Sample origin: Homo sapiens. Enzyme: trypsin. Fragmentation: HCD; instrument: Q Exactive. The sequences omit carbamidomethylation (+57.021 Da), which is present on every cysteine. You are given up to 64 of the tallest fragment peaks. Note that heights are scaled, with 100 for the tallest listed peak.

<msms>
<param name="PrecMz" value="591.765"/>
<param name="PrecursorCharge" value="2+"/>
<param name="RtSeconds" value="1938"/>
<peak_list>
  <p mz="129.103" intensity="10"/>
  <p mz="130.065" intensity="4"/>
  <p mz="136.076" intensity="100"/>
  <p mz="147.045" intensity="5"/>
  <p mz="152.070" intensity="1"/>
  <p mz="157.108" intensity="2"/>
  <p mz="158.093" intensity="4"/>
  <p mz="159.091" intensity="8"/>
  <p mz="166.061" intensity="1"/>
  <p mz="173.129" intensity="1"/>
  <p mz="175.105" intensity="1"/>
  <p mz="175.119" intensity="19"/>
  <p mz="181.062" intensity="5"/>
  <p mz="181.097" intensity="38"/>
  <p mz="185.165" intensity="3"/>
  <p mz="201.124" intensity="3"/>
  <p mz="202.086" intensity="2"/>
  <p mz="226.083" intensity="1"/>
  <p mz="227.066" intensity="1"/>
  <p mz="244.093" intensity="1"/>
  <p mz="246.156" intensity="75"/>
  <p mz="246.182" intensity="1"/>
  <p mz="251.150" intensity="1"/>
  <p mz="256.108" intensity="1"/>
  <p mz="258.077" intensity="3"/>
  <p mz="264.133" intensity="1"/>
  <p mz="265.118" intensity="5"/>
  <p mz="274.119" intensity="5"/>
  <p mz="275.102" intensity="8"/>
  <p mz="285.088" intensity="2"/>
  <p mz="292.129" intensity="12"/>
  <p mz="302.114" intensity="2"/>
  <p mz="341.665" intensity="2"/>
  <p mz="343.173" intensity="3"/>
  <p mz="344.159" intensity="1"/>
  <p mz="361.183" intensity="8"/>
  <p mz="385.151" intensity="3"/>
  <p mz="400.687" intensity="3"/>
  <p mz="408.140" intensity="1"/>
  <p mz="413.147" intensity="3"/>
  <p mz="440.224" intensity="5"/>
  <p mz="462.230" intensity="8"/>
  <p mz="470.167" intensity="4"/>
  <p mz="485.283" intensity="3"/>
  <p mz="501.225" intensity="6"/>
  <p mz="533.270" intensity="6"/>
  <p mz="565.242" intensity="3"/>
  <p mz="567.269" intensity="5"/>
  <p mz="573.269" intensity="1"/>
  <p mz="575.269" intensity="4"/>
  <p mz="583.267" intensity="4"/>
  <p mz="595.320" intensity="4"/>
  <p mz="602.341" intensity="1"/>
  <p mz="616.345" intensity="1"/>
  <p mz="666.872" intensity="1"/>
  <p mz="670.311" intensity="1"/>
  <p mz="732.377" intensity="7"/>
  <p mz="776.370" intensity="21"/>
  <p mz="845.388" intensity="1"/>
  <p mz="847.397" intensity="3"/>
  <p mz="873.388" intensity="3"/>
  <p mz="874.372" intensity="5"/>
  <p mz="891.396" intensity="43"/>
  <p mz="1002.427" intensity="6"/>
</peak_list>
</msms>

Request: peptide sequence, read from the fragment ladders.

Precursor m/z = 591.765, charge = 2+, neutral mass = 1181.515 Da.

The y series is read from the C-terminus and starts from water plus a proton (19.018):
y1 175.119: +156.101 = R
y2 246.156: +71.037 = A
y3 361.183: +115.027 = perhaps D
y4 462.230: +101.047 = T
y5 533.270: +71.040 = A
y7 776.370: +243.100 = possibly D + Q, or E + N, or G + W (order not shown)
y8 891.396: +115.026 = D
Between the last y ion and the whole peptide (MH+): 291.13 = possibly Q + Y (order not shown)

Sequence with mass gaps: (291.13 Da)D(243.100 Da)AT(115.027 Da)AR.

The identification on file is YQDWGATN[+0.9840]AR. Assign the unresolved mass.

291.13 = YQ (calculated 291.122)
243.100 = WG (calculated 243.101)
115.027 = N[+0.9840] (calculated 115.027)
Its calculated mass is 1181.510 Da, and the precursor gives 1181.515.

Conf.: secure, 99%
Labelled peaks:
136.076  immonium Y
246.156  y2
891.396  y8
776.370  y7
175.119  y1
292.129  b2
159.091  immonium W
361.183  y3
275.102  b2-NH3
462.230  y4
1002.427  y9-NH3
501.225  y9-H2O++
533.270  y5
874.372  y8-NH3
274.119  b2-H2O
158.093  y1-NH3
343.173  y3-H2O
873.388  y8-H2O
302.114  int DW
157.108  y1-H2O
244.093  int QD
573.269  y6-NH3
264.133  a2
344.159  y3-NH3